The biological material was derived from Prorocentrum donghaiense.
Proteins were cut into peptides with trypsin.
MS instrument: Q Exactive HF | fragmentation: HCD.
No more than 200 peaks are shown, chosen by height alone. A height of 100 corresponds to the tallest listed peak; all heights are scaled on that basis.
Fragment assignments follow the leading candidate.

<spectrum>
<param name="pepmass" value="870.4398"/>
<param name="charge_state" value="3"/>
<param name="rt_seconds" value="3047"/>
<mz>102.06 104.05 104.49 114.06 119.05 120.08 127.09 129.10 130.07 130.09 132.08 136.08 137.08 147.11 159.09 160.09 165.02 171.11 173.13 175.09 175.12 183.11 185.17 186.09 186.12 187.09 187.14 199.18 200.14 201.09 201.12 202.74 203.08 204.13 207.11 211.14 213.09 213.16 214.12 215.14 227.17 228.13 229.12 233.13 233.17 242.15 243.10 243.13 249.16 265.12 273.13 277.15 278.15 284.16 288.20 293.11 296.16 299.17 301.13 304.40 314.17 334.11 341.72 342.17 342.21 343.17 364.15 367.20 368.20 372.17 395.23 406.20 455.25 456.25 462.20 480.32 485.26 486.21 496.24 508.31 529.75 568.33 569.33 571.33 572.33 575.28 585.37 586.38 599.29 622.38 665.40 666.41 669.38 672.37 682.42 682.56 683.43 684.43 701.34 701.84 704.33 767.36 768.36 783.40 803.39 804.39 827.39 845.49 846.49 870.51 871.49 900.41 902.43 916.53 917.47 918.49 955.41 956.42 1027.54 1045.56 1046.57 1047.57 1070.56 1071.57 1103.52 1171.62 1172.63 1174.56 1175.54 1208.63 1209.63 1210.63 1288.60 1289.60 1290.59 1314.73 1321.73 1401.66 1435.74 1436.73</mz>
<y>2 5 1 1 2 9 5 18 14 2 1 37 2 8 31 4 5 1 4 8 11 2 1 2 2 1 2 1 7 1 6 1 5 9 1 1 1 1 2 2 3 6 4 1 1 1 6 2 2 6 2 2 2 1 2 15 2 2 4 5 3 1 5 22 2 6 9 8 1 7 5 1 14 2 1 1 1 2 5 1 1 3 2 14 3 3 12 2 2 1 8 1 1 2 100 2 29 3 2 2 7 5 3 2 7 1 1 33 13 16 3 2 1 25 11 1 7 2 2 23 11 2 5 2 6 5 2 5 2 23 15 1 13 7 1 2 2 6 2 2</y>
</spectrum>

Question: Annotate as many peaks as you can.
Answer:
y1 175.12
y2 288.20
y5 585.37
y6 682.42
y6++ 341.72
y7 845.49
y8 916.53
y9 1045.56
y10 1208.63
y11 1321.73
y12 1435.74
b4 462.20
b5 575.28
b6 704.33
b7 803.39
b9 1103.52
b10 1174.56
b11 1288.60
b12 1401.66
b12++ 701.34
y6-NH3 665.40
y9-H2O 1027.54
b8-NH3 900.41
int TV-CO 173.13
int TV-H2O 183.11
int VI-CO 185.17
int AN 186.09
int VN-CO 186.12
int NI-CO 200.14
int EA 201.09
int TV 201.12
int VI 213.16
int VN 214.12
int LE-CO 215.14
int NI 228.13
int DL 229.12
int LE 243.13
int IY-CO 249.16
int YE-CO 265.12
int NW-CO 273.13
int IY 277.15
int PPT-H2O 278.15
int YE 293.11
int PPT 296.16
int ANI 299.17
int NW 301.13
int SMD 334.11
int YEA 364.15
int NWA 372.17
int PPTV 395.23
int NWAN 486.21
int PPTVI 508.31
imm E 102.06
imm M 104.05
imm Y 136.08
imm W 159.09
imm Y isotope 137.08
imm W isotope 160.09
y5 isotope 586.38
y6-NH3 isotope 666.41
y6 isotope 683.43
y6 2nd isotope 684.43
b12++ isotope 701.84
b7 isotope 804.39
y7 isotope 846.49
y9 isotope 1046.57
y9 2nd isotope 1047.57
y10 isotope 1209.63
y10 2nd isotope 1210.63
b11 isotope 1289.60
b11 2nd isotope 1290.59

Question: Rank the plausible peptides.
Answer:
  KSMDLEVNWANIYEAYPPTVIR [99%]

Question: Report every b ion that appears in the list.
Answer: b4, b5, b6, b7, b9, b10, b11 and b12.

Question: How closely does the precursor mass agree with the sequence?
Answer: -0.8 ppm, based on a calculated m/z of 870.4405.